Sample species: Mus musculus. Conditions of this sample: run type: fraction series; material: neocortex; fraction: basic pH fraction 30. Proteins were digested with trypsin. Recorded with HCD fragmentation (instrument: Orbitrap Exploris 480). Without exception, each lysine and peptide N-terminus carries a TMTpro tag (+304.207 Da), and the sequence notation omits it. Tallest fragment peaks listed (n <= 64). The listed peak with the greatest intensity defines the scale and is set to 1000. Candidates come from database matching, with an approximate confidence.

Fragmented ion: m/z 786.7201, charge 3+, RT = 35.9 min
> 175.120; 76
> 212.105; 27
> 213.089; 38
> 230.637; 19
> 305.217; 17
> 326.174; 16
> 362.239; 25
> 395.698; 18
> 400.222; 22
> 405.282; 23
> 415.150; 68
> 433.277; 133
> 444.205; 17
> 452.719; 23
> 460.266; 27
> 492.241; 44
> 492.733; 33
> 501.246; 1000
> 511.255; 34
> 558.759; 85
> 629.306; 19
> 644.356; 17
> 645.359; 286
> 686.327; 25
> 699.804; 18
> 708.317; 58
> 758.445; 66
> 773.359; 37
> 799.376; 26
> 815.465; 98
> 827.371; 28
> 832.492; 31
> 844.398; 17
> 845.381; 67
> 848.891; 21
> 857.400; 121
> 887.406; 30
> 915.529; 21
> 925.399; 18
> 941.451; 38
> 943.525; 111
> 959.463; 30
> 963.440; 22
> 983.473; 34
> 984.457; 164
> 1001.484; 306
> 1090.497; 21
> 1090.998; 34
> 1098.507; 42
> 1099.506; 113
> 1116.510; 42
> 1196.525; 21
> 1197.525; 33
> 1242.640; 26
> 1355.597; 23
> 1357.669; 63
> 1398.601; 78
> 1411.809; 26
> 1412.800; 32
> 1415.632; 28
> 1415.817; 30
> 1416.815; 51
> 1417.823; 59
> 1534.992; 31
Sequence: GAPDLGQPSDDPNSGGERER
Estimated probability: 0.99
Modified residues: only the fixed ones | Theoretical neutral mass: 2357.1168 Da | Explained intensity: 82% | Cleavages seen: 12 of 19 | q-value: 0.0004 | Neutral mass: 2357.138 Da | Order not shown by the fragments: P3-D4, P8-D10, S14-E17, R18-E19
What each peak is:
| m/z | ion |
|---|---|
| 175.12 | y1+ |
| 212.11 | int PN |
| 213.09 | int PD |
| 230.64 | y3++ |
| 305.22 | intact tag |
| 326.17 | int PDL |
| 362.24 | b1+ |
| 395.70 | y7++ |
| 405.28 | a2+ |
| 415.15 | int PSDD |
| 433.28 | b2+ |
| 444.21 | y8-NH3++ |
| 452.72 | y8++ |
| 460.27 | y3+ |
| 492.24 | y9-H2O++ |
| 492.73 | y9-NH3++ |
| 501.25 | y9++ |
| 511.26 | int PDLGQ |
| 558.76 | y10++ |
| 629.31 | y5-NH3+ |
| 645.36 | b4+ |
| 686.33 | y6-NH3+ |
| 699.80 | y13-NH3++ |
| 708.32 | y13++ |
| 758.45 | b5+ |
| 773.36 | y7-NH3+ |
| 815.47 | b6+ |
| 848.89 | y16-NH3++ |
| 857.40 | y16++ |
| 887.41 | y8-NH3+ |
| 915.53 | a7+ |
| 943.53 | b7+ |
| 963.44 | y18++ |
| 983.47 | y9-H2O+ |
| 984.46 | y9-NH3+ |
| 1001.48 | y9+ |
| 1098.51 | y10-H2O+ |
| 1116.51 | y10+ |
| 1242.64 | b10+ |
| 1357.67 | b11+ |
| 1398.60 | y13-NH3+ |
| 1415.63 | y13+ |